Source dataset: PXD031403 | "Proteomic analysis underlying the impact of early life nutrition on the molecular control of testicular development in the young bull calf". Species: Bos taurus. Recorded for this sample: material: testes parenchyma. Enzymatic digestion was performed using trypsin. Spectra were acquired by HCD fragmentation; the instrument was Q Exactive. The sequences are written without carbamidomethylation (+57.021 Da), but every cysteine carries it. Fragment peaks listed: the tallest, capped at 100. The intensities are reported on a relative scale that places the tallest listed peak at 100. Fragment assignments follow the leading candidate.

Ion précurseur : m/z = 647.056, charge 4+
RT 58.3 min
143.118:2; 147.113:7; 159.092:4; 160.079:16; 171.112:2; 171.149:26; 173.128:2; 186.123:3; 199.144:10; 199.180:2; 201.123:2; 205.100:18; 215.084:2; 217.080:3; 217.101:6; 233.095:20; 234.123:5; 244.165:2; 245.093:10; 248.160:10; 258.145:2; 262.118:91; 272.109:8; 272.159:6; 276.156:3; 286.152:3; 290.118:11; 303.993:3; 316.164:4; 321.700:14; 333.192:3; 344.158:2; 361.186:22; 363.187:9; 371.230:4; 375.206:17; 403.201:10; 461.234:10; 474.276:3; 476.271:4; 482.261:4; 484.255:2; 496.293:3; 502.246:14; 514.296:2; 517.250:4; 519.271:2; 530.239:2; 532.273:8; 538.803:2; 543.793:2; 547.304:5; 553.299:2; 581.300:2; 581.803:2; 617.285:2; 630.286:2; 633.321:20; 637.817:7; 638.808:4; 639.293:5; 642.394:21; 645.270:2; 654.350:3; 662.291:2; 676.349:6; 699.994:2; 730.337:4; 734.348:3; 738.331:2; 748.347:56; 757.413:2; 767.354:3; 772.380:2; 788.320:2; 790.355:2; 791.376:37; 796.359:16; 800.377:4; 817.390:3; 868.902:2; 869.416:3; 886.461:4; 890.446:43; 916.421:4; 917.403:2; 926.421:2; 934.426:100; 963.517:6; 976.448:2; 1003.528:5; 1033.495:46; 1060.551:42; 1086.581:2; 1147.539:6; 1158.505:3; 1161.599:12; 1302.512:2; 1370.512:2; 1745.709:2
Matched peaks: 147.113 -> y1 +K | 276.156 -> y2 +E | 642.394 -> y5 +PRL | 321.700 -> y5²⁺ | 757.413 -> y6 +D | 886.461 -> y7 +E | 1086.581 -> y9 +SL | 543.793 -> y9²⁺ | 800.377 -> y14²⁺ | 868.902 -> y15²⁺ +H | 926.421 -> y16²⁺ +D | 699.994 -> y18³⁺ +FV | 738.331 -> y19³⁺ +N(+0.98) | 767.354 -> y20³⁺ +S | 796.359 -> y21³⁺ +S | 199.144 -> b2 +VV | 258.145 -> y2-H2O | 371.230 -> y3-H2O | 791.376 -> y14-H2O²⁺ | 171.149 -> a2
Likeliest peptide: VVSSN(+0.98)FVDHGPDDESLEDPRLEK (confidence 75%)